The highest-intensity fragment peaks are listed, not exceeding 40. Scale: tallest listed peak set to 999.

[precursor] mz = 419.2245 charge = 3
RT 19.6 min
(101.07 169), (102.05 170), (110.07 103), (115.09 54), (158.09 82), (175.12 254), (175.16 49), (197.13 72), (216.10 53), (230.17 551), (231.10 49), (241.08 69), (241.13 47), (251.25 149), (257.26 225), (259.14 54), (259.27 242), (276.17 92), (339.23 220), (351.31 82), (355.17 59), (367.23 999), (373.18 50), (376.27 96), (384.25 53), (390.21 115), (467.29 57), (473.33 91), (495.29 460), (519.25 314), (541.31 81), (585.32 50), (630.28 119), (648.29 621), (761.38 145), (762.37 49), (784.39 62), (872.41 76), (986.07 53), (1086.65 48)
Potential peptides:
1) (+229.16)-HQIEENTR (confidence 99%)
Protein: Epidermal growth factor receptor kinase substrate 8 (MGAL_10B049922, A0A8B6GL66) | Protein positions: 499-506 | Protein's organism: Mytilus galloprovincialis | Neutral mass: 1254.652 Da
Marked peaks: [(175.12, "y1"), (276.17, "y2"), (390.21, "y3"), (519.25, "y4"), (648.29, "y5"), (761.38, "y6"), (367.23, "b1"), (495.29, "b2"), (158.09, "y1-NH3"), (259.14, "y2-NH3"), (373.18, "y3-NH3"), (630.28, "y5-H2O"), (872.41, "y7-NH3"), (339.23, "a1"), (467.29, "a2"), (216.10, "int NT"), (101.07, "Q immonium"), (102.05, "E immonium"), (110.07, "H immonium"), (230.17, "whole tag")]

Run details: Source organism: Mytilus galloprovincialis. Conditions of this sample: run type: fraction series; material: gills; mixed conditions: control, solvent control (acetone) and TDCPP 10 µg/L at 7 and 28 days; extract: high pH reversed-phase peptide fraction; fraction: fraction 1. The protein sample was treated with trypsin for digestion. Tandem mass spectra were obtained on LTQ Orbitrap Elite.